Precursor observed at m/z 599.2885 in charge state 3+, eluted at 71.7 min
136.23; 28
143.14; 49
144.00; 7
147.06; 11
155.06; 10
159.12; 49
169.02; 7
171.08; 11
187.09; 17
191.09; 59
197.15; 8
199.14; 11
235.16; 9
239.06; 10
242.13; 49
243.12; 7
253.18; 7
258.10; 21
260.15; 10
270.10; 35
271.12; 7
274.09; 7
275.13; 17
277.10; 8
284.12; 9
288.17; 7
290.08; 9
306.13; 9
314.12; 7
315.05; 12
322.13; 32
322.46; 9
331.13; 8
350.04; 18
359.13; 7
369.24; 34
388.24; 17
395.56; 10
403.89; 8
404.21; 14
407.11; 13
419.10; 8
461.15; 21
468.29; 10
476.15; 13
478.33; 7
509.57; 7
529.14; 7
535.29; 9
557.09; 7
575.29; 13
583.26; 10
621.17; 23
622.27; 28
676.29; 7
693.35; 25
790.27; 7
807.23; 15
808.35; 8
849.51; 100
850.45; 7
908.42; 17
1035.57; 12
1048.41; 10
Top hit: (cam)-LVVVDFSATWC(cam)GPC(cam)K - 90%
Modified residues: carbamidomethylation on the N-terminus, carbamidomethylation on C11 and carbamidomethylation on C14 | Calculated monoisotopic mass: 1794.8433 Da | Precursor mass error: +0.2 ppm | Matched intensity: 37% | Cleavages seen: 10 of 14 | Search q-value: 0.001 | Measured neutral mass: 1794.844 Da
Marked peaks: [(147.06, "y1"), (461.15, "y4"), (621.17, "y5"), (807.23, "y6"), (908.42, "y7"), (171.08, "b1"), (270.10, "b2"), (369.24, "b3"), (468.29, "b4"), (583.26, "b5"), (290.08, "y2-NH3"), (790.27, "y6-NH3"), (1048.41, "y9-H2O"), (143.14, "a1"), (242.13, "a2"), (404.21, "y3 or y6 2+"), (159.12, "immonium W"), (808.35, "y6 13C")]

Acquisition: The protease here was trypsin. Frag. method: HCD. Fragment tolerance: 0.5 m/z.